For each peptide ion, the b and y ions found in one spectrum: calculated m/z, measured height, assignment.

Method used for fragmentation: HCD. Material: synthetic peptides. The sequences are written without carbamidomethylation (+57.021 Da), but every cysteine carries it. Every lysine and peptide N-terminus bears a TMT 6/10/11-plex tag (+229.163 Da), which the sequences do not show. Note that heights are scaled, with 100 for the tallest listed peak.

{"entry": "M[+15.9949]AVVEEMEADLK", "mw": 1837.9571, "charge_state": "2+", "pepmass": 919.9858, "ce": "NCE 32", "m_z": [489.360, 376.276, 1292.661, 1193.592, 547.311, 935.507, 675.424, 1350.612, 1462.766, 1064.550, 377.206, 448.243, 804.466, 604.387, 1391.729, 646.380, 775.422, 1463.696, 904.465, 1035.505, 1164.548, 1235.585], "I": [100, 39, 29, 26, 22, 21, 20, 20, 20, 19, 16, 14, 14, 13, 13, 12, 9, 9, 8, 7, 7, 4], "annotation": ["y2", "y1", "y9", "y8", "b3", "y6", "y4", "b10", "y11", "y7", "b1", "b2", "y5", "y3", "y10", "b4", "b5", "b11", "b6", "b7", "b8", "b9"]}

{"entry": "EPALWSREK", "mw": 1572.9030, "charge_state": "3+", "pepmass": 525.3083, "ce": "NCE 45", "m_z": [359.213, 527.303, 331.213, 640.387, 376.276, 505.318, 608.356, 456.266, 934.531, 374.729, 467.769, 559.830, 748.451, 826.466, 913.498, 1047.615, 1215.705, 524.311, 535.303, 1118.652, 661.419], "I": [100, 82, 67, 39, 35, 33, 29, 28, 5, 3, 3, 3, 3, 3, 3, 3, 3, 2, 2, 2, 1], "annotation": ["b1", "b3", "y3++", "b4", "y1", "y2", "y8++", "b2", "y5", "y4++", "y5++", "y7++", "y4", "b5", "b6", "y6", "y8", "y6++", "b7++", "y7", "y3"]}

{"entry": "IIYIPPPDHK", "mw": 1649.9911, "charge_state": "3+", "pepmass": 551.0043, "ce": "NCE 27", "m_z": [460.264, 732.486, 619.402, 725.414, 411.737, 822.467, 513.335, 257.171, 363.211, 376.276, 456.338, 628.362, 919.520, 343.254, 516.806, 638.369], "I": [100, 65, 25, 22, 21, 16, 9, 6, 4, 4, 4, 4, 3, 2, 1, 1], "annotation": ["y6++", "b4", "b3", "y4", "y5++", "y5", "y2", "y2++", "y4++", "y1", "b2", "y3", "y6", "b1", "y7++", "b9++"]}

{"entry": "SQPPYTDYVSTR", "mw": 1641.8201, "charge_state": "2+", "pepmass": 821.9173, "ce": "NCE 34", "m_z": [445.261, 625.330, 1198.574, 317.202, 1018.504, 175.119, 1101.521, 599.791, 1181.568, 542.314, 363.199, 276.167, 740.357, 802.430, 841.405, 1280.636, 462.267, 551.264, 903.477, 1004.468, 1326.632, 1367.668], "I": [100, 63, 57, 44, 32, 16, 14, 13, 11, 7, 6, 5, 5, 5, 4, 4, 3, 3, 3, 3, 3, 2], "annotation": ["b2", "y5", "y10", "b1", "b7", "y1", "y9", "y10++", "b8", "b3", "y3", "y2", "y6", "b5", "y7", "b9", "y4", "y9++", "b6", "y8", "y11", "b10"]}

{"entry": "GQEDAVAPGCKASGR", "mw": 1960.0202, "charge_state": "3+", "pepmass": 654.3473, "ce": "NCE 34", "m_z": [659.320, 730.357, 531.290, 1061.572, 651.861, 829.425, 900.462, 566.808, 1132.609, 175.119, 893.962, 544.293, 415.250, 287.192, 964.520, 390.210, 709.375, 616.343, 1231.678, 232.140, 319.172, 773.896, 786.416, 865.451, 1302.715, 454.253, 837.925, 1417.742, 374.237, 482.763, 747.467, 821.935, 1054.537, 1546.785], "I": [100, 88, 58, 58, 56, 49, 36, 26, 24, 18, 16, 15, 12, 10, 9, 7, 7, 6, 6, 5, 4, 4, 4, 4, 4, 3, 3, 3, 2, 2, 2, 2, 1, 1], "annotation": ["b4", "b5", "y8++", "y8", "y11++", "b6", "b7", "y9++", "y9", "y1", "b14++", "b3", "b2", "b1", "y7", "y4", "y12++", "y10++", "y10", "y2", "y3", "y13++", "b11++", "b13++", "y11", "y6++", "y14++", "y12", "y5++", "y7++", "y5", "b12++", "b9", "y13"]}

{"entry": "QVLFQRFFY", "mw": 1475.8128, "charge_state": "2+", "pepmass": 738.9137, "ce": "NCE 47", "m_z": [457.297, 358.229, 570.381, 717.450, 845.508, 329.150, 182.081, 632.319, 907.446, 1020.530, 1119.599, 501.308, 760.378], "I": [100, 97, 97, 29, 14, 7, 5, 5, 5, 5, 5, 3, 3], "annotation": ["b2", "b1", "b3", "b4", "b5", "y2", "y1", "y4", "y6", "y7", "y8", "b6++", "y5"]}